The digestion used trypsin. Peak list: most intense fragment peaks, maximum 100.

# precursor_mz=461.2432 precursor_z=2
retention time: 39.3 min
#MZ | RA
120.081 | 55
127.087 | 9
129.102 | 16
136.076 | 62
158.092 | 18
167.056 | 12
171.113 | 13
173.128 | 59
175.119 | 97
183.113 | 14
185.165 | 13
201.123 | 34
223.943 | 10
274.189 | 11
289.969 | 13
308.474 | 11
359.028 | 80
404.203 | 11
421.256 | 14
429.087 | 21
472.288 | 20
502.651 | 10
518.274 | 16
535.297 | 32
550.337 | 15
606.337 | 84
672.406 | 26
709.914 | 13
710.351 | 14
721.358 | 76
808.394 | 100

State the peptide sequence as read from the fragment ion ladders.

The precursor's neutral mass is 920.472 Da, given m/z 461.2432 and charge 2+.

y-ion series, C-terminus onward, starting at 19.018 (water plus a proton):
y1 175.119: +156.101 = R
y2 274.189: +99.070 = V
y3 421.256: +147.067 = F
y4 535.297: +114.041 = N
y5 606.337: +71.040 = A
y6 721.358: +115.021 = D
y7 808.394: +87.036 = S
What remains between the final y ion and the whole peptide (MH+)? 113.09 = L/I

LSDANFVR, calculated mass 920.472 Da, is the peptide that was matched. The mass differences alone cannot distinguish L from I.

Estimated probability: 99%
What each peak is: 120.081 F immonium | 158.092 y1-NH3 | 173.128 a2 | 175.119 y1 | 183.113 b2-H2O | 201.123 b2 | 274.189 y2 | 421.256 y3 | 518.274 y4-NH3 | 535.297 y4 | 606.337 y5 | 721.358 y6 | 808.394 y7